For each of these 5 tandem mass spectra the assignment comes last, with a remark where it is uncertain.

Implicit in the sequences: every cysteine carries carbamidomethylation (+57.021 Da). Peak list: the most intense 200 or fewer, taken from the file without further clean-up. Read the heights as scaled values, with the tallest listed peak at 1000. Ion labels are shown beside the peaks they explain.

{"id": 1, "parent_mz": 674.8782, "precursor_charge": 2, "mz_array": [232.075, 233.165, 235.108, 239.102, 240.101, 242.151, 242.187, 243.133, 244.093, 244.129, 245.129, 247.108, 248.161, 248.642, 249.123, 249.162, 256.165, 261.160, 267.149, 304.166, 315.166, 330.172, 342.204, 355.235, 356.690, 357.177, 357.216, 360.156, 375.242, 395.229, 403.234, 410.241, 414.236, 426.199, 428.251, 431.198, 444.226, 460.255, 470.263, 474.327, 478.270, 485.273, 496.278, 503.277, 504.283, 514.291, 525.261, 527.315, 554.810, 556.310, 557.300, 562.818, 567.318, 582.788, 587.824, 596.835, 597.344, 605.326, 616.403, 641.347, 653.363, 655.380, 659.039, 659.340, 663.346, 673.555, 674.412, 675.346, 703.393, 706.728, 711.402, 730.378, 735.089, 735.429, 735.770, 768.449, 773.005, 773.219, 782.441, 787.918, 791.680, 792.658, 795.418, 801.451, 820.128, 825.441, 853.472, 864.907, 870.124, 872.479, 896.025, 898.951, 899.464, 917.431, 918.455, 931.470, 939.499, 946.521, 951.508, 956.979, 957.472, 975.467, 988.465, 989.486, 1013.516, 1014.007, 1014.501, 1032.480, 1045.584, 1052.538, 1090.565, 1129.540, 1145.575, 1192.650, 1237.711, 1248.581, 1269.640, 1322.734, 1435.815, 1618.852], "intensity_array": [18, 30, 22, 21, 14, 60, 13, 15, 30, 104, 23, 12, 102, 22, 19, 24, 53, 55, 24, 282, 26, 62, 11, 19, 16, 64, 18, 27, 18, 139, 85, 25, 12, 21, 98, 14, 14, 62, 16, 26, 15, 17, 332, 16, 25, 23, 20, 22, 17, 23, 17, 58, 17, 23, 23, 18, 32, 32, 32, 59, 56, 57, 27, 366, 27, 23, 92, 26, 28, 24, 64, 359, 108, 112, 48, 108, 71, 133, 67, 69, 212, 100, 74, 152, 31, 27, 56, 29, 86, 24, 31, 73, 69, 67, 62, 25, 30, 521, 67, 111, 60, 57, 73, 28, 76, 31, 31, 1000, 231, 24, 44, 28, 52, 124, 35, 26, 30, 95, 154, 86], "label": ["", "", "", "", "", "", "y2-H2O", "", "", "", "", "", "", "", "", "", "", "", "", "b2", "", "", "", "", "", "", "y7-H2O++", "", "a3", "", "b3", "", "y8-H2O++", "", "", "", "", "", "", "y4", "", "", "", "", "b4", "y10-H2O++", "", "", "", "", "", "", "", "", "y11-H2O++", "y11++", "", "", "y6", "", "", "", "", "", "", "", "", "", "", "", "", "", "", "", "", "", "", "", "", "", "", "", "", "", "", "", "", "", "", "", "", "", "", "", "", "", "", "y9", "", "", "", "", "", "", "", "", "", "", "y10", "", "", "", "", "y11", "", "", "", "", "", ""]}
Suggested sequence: (+43.01)-LFVTNDAATIIK (0.85)
Formula: C61H101N15O19
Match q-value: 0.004
Observed mass: 1347.742 Da

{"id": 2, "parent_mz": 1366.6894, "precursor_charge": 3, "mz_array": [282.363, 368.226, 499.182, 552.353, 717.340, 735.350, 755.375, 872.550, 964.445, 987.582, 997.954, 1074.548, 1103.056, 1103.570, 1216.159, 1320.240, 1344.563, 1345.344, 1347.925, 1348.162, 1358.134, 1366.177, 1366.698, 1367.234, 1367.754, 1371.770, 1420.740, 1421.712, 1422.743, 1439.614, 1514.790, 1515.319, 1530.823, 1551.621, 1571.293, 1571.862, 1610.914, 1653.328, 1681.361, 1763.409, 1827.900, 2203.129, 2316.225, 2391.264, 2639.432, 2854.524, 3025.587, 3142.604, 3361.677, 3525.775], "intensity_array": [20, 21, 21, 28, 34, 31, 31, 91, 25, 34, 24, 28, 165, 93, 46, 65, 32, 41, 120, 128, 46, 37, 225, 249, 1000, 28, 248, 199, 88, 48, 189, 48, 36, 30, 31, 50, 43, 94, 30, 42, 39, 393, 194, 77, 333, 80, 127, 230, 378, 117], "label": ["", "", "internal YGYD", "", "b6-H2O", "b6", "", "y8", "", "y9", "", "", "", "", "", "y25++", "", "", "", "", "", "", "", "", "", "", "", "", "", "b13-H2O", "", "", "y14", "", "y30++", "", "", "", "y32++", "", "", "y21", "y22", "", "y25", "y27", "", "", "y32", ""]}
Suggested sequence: ELLSEYGYDGDNTPIIIGSALCALEGKNDDLGINSIKK with an M+2 precursor (0.60)
Observed mass: 4097.046 Da (M+2 peak)

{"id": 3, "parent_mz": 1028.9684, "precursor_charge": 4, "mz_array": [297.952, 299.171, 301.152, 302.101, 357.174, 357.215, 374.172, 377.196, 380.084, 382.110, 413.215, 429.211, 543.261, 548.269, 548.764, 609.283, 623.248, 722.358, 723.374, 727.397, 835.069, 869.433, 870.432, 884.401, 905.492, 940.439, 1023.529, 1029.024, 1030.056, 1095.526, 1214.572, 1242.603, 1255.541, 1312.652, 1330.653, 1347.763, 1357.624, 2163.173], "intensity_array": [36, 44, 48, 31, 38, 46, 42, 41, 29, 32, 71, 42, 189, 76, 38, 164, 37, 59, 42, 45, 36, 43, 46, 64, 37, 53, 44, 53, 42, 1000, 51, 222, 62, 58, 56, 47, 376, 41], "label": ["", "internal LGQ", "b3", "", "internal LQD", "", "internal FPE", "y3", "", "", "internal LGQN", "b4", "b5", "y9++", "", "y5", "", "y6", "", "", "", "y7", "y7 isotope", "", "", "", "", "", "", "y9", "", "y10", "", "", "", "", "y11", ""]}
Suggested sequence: (+43.01)-SLGQNPTEAELQDMINEVDADGNGTIDFPEFLTMMAR (0.40)
Observed mass: 4111.844 Da

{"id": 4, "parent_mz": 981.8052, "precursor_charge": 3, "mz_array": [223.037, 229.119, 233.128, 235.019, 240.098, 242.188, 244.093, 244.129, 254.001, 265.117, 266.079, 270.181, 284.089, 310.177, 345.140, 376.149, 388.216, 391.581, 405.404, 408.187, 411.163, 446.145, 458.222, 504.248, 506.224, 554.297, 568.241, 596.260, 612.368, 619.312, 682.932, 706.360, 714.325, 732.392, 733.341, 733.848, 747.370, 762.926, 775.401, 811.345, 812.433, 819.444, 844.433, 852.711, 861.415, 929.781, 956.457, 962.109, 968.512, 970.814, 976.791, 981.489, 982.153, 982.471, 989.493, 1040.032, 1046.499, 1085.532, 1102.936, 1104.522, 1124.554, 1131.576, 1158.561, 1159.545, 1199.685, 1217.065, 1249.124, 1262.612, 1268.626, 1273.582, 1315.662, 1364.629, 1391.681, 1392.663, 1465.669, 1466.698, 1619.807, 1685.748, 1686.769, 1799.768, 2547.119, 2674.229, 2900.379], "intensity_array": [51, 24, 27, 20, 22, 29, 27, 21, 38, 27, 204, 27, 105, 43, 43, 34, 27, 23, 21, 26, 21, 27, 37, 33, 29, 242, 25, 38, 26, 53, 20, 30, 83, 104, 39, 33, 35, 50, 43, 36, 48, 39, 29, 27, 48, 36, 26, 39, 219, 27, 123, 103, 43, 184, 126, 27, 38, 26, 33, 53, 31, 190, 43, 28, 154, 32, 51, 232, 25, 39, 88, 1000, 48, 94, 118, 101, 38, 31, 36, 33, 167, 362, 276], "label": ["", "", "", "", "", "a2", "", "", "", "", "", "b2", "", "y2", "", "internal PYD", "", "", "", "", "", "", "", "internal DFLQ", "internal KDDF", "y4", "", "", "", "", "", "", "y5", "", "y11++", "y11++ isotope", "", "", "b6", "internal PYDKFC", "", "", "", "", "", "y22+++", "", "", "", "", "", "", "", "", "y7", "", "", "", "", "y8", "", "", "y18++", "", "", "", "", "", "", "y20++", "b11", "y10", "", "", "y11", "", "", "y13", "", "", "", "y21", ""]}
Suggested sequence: (+43.01)-LIKDDFLQQNGYTPYDKFCPFYK (0.85)
Formula: C138H195N31O39S
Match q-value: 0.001
Observed mass: 2942.394 Da

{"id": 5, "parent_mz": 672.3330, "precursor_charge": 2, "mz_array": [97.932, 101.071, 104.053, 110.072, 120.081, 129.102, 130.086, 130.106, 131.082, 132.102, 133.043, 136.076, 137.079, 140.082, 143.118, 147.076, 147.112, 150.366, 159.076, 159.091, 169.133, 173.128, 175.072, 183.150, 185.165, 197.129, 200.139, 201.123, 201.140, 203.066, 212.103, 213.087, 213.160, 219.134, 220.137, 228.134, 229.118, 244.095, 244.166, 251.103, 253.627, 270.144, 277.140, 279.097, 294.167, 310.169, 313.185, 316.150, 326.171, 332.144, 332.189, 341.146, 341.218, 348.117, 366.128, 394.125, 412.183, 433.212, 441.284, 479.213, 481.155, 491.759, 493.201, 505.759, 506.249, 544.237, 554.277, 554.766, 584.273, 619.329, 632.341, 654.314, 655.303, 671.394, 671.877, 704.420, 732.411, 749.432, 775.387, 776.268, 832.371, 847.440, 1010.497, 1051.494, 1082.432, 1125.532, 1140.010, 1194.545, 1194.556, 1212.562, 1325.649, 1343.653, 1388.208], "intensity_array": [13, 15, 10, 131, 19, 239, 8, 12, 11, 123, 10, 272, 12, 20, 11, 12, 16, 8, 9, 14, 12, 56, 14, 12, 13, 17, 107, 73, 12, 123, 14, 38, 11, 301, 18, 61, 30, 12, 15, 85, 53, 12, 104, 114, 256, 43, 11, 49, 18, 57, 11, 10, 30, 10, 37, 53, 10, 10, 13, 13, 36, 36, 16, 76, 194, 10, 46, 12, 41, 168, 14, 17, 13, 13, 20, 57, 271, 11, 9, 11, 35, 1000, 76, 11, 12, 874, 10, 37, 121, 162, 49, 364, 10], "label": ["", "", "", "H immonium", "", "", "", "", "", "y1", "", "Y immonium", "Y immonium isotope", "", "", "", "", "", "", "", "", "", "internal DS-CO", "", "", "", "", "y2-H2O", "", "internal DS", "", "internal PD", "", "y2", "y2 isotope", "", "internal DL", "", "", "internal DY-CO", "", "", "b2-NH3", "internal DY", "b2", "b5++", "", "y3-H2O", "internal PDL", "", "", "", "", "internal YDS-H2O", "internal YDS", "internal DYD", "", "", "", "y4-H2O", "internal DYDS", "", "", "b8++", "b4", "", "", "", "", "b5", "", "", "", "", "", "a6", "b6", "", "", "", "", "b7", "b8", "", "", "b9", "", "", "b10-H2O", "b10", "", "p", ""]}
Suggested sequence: HRPDLIDYDSL (0.99)
Formula: C59H90N16O20
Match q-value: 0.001
Observed mass: 1342.651 Da

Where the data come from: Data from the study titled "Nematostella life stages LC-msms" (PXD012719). In terms of species, the sample is from Nematostella vectensis. Protease for the digest: trypsin. Measurements were performed with Q Exactive as the instrument. Peaks come from MaxQuant's processed lists, in which most multiply charged fragments are given as 1+.